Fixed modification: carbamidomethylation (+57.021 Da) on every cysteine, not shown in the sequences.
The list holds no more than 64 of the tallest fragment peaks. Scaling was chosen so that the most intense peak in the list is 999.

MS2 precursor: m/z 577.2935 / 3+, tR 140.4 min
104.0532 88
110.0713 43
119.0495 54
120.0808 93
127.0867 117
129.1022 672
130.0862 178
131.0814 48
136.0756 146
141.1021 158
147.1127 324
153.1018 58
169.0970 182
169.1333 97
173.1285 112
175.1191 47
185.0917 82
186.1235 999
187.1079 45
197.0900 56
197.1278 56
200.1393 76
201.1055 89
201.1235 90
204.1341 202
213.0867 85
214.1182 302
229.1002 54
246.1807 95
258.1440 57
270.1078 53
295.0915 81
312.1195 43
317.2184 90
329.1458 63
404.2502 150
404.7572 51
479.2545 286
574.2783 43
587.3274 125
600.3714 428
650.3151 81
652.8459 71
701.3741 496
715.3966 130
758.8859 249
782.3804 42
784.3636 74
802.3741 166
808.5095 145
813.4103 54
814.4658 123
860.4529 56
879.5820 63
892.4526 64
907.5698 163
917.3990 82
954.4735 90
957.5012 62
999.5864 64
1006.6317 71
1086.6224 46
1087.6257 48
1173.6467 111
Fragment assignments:
m/z 147.1127: y1
m/z 204.1341: y2
m/z 317.2184: y3
m/z 404.2502: y4
m/z 600.3714: y6
m/z 715.3966: y7
m/z 814.4658: y8
m/z 999.5864: y10
m/z 1086.6224: y11
m/z 1173.6467: y12
m/z 587.3274: y12²⁺
m/z 652.8459: y13²⁺
m/z 701.3741: y14²⁺
m/z 758.8859: y15²⁺
m/z 214.1182: b2
m/z 329.1458: b3
m/z 129.1022: y1-H2O
m/z 130.0862: y1-NH3
m/z 187.1079: y2-NH3
m/z 197.0900: b2-NH3
m/z 312.1195: b3-NH3
m/z 186.1235: a2
m/z 169.1333: int. PV-CO
m/z 173.1285: int. SL-CO
m/z 185.0917: int. DP-CO
m/z 197.1278: int. PV
m/z 201.1055: int. PM-CO
m/z 201.1235: int. SL
m/z 213.0867: int. DP
m/z 229.1002: int. PM
m/z 258.1440: int. SLG
m/z 104.0532: imm M
m/z 1087.6257: y11 isotope
Interpretation: NVDPMSSGKVDPVSLGK
Certainty: good
Formula: C73H124N20O26S
Calculated monoisotopic mass: 1728.8716 Da
Precursor mass error: -7.5 ppm
Share of listed intensity explained: 67%
Source protein: G protein-regulated inducer of neurite outgrowth 1 (GPRIN1, Q7Z2K8)
Taxon: Homo sapiens
Measured neutral mass: 1728.859 Da

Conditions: The biological source of the sample is Homo sapiens. Sample details: material: cell line; strain: PEO1. Digestion of the proteins employed trypsin. Precursor fragmentation: HCD.